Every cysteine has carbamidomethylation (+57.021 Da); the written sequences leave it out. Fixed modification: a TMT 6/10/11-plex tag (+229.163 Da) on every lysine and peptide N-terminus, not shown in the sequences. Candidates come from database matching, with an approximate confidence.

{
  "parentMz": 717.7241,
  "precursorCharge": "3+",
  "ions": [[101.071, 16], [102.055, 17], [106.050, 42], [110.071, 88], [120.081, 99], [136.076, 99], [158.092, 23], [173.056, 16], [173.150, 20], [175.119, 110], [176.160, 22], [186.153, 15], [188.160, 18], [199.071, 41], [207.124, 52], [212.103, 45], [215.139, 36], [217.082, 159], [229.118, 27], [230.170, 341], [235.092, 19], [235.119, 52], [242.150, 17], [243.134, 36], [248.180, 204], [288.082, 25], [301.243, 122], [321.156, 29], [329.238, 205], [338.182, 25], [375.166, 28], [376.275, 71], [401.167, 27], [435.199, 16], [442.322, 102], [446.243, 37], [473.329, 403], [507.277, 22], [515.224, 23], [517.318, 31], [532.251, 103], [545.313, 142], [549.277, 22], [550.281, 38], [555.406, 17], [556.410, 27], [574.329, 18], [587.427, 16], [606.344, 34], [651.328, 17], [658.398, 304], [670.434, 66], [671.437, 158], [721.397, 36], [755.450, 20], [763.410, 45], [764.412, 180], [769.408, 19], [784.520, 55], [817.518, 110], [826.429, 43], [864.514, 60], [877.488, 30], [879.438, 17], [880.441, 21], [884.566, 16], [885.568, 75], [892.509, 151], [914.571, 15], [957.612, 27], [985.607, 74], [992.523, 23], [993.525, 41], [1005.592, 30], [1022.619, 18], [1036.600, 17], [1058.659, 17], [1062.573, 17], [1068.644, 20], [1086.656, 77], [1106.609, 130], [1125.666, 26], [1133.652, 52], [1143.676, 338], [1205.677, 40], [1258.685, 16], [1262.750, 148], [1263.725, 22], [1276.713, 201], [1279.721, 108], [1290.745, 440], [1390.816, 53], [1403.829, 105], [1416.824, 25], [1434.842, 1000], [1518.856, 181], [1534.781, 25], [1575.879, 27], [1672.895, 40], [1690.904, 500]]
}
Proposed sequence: KTEPATGFIDGDLIES (99%)
Monoisotopic mass: 2150.1513 Da; Mass error: -0.4 ppm; Explained intensity: 34%; Backbone bonds with an ion: 13 of 15; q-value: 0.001; Source protein: DNA damage-binding protein 1 (DDB1, Q16531); Position in protein: 1081-1096; Organism: Homo sapiens; Termini: one end was not made by the enzyme
Annotation: 102.06 is imm E, 106.05 is y1, 120.08 is imm F, 217.08 is y2-H2O, 230.17 is cleaved tag, 235.09 is y2, 288.08 is internal-DGD, 401.17 is internal-IDGD, 587.43 is b1, 817.52 is b3, 914.57 is b4, 957.61 is a5, 985.61 is b5, 1058.66 is a6, 1068.64 is b6-H2O, 1086.66 is b6, 1125.67 is b7-H2O, 1143.68 is b7, 1262.75 is a8, 1290.75 is b8, 1403.83 is b9, 1518.86 is b10, 1575.88 is b11, 1672.90 is b12-H2O, 1690.90 is b12

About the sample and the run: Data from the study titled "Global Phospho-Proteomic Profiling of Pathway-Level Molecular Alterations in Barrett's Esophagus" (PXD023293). organism=Homo sapiens. For digestion, trypsin was used. Instrument = Q Exactive HF-X. Where isotope peaks gave a fragment's charge, it was converted to its singly charged m/z.